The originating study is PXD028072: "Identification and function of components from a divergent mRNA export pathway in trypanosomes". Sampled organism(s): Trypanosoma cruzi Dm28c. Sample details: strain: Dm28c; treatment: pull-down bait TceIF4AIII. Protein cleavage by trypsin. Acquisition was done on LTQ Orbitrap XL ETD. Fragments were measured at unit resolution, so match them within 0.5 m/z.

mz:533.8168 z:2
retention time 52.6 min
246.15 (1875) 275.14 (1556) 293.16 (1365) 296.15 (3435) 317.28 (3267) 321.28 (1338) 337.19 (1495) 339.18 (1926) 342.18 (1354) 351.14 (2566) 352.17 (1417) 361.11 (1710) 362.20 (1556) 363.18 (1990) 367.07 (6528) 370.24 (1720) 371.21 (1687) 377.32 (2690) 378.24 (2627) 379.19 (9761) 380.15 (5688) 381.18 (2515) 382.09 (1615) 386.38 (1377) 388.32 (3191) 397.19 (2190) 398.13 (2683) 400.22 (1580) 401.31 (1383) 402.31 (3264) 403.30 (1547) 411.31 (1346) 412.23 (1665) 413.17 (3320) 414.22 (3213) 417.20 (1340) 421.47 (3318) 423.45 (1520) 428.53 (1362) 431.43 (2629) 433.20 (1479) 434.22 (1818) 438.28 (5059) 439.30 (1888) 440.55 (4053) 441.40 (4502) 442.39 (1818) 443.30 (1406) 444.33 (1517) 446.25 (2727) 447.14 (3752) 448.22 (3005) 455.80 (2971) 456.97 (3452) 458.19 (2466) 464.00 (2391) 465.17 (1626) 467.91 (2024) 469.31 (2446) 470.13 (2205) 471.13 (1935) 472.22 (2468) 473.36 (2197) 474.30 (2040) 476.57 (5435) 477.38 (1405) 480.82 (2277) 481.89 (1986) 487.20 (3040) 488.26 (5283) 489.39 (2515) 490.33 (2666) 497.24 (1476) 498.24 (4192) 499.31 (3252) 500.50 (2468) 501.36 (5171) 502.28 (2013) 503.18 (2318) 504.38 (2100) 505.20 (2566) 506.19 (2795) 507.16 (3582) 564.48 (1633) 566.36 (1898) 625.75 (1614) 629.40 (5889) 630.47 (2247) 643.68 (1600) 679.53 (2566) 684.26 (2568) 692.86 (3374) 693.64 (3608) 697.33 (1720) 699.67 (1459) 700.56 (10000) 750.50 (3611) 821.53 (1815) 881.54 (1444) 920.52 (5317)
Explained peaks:
246.15 y2
317.28 y3
388.32 y4
501.36 y5
629.40 y6
700.56 y7
296.15 b3
367.07 b4
438.28 b5
566.36 b6
750.50 b8
821.53 b9
920.52 b10
370.24 y4-H2O
339.18 a4
439.30 b5 isotope
502.28 y5 isotope
630.47 y6 isotope
Proposed peptide: [Gln->pyro-Glu]-QIAAAQIAAVK - confident
PTMs: cyclisation to pyroglutamate on the N-terminus
Molecular formula: C48H83N13O14
Calculated mass: 1065.6182 Da
Precursor error: +0.8 ppm
Share of listed intensity explained: 25%
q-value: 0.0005
Measured neutral mass: 1065.619 Da